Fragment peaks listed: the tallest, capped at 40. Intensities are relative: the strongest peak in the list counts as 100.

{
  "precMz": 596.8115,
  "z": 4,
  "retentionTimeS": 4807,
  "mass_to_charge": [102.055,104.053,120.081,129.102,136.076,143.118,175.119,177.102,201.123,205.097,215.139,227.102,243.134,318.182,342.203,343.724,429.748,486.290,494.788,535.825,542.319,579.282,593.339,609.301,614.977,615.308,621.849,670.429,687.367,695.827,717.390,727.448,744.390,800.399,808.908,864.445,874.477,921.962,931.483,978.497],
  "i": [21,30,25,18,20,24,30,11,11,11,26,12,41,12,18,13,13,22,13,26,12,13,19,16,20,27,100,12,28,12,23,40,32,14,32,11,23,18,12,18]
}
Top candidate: LEVVTPEENMGDVIGDLNKRR - near certain, 99%
Modified residues: none
Calculated mass: 2383.2166 Da
Error: +0.1 ppm
Share of listed intensity explained: 64%
Bond coverage: 13 of 20
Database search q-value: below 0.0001
Order taken from the database: L1-E2, V4-T5, P6-E7, G15-D16, L17-R20
Fragment annotation: {"imm. E": 102.055, "imm. M": 104.053, "y1": 175.119, "int. VT": 201.123, "a2": 215.139, "int. PE": 227.102, "b2": 243.134, "b3": 342.203, "y5 2+": 343.724, "y7 2+": 429.748, "y8 2+": 486.290, "y9 2+": 535.825, "b5": 542.319, "y10 2+": 593.339, "y16 3+": 614.977, "y16 3+ iso1": 615.308, "y11 2+": 621.849, "y12 2+": 687.367, "y13 2+": 744.390, "y14-NH3 2+": 800.399, "y14 2+": 808.908, "y16 2+": 921.962}
Further peaks fit a co-eluting peptide: GFIM[Oxidation]GPILATR/2 at m/z 596.33, with b2 205.097, b3 318.182, y6 670.429, y7 727.448, y8 874.477

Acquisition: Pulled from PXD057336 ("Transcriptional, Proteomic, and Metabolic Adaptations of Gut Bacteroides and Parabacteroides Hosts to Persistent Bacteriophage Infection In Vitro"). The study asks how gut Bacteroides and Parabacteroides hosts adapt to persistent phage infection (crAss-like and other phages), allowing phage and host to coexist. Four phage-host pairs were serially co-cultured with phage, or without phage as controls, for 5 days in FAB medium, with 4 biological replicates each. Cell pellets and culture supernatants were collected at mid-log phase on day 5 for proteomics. The sample was digested using trypsin. MS/MS on Orbitrap Exploris 480, fragmentation by HCD.